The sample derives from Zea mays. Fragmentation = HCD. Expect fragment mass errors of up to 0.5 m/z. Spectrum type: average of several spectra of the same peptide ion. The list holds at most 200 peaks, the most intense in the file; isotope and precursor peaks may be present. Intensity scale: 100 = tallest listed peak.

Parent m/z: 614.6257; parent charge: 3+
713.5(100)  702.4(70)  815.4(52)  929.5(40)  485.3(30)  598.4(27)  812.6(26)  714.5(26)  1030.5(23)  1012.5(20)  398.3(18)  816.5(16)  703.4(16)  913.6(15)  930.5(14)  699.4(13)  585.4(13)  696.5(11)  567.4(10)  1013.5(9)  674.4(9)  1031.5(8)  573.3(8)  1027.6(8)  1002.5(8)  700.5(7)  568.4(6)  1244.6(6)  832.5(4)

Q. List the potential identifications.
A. DDARDEINTVDLSHNK (prob. 99%)

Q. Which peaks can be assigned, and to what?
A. 398.3 y(3); 485.3 y(4); 573.3 b(5); 598.4 y(5); 674.4 a(6); 696.5 y(6)-NH3; 702.4 b(6); 703.4 b(6) isotope; 713.5 y(6); 714.5 y(6) isotope; 812.6 y(7); 815.4 b(7); 816.5 b(7) isotope; 913.6 y(8); 929.5 b(8); 930.5 b(8) isotope; 1002.5 a(9); 1012.5 b(9)-H2O; 1013.5 b(9)-H2O isotope; 1027.6 y(9); 1030.5 b(9); 1031.5 b(9) isotope; 1244.6 b(11)

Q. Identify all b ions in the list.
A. b5, b6, b7, b8, b9 and b11.

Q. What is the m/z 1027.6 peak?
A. The signal at m/z 1027.6 is annotated y(9): the last 9 residues (NTVDLSHNK), charge 1+.

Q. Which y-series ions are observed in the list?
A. y3, y4, y5, y6, y7, y8 and y9.

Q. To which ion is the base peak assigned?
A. The signal at m/z 713.5 corresponds to y(6), namely the last 6 residues (DLSHNK), charge 1+.